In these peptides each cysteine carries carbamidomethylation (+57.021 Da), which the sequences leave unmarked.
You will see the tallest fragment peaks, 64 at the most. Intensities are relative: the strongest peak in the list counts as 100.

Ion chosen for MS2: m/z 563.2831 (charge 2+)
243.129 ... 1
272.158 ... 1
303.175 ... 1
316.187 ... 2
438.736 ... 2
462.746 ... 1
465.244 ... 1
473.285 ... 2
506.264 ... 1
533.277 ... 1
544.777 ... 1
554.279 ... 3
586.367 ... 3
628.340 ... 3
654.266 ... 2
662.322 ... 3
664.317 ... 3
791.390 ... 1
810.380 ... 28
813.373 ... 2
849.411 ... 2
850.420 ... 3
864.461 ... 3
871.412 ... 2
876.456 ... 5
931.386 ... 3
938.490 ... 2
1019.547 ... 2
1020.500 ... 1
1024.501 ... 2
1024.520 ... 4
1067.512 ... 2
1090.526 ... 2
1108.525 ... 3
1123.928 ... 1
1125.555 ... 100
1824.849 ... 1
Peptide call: TK[hydroxyisobutyryl]FENLCK
Estimated confidence: 0.30
Observed mass: 1124.552 Da
Peaks accounted for: {"810.380": "y6", "1024.520": "y7", "316.187": "b2", "554.279": "precursor-H2O++", "1125.555": "precursor"}

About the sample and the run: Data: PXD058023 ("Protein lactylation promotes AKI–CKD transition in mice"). The sample comes from Mus musculus. Proteolytic enzyme: trypsin. Which instrument? timsTOF Pro. Note that fragments of known charge are reported as if singly charged.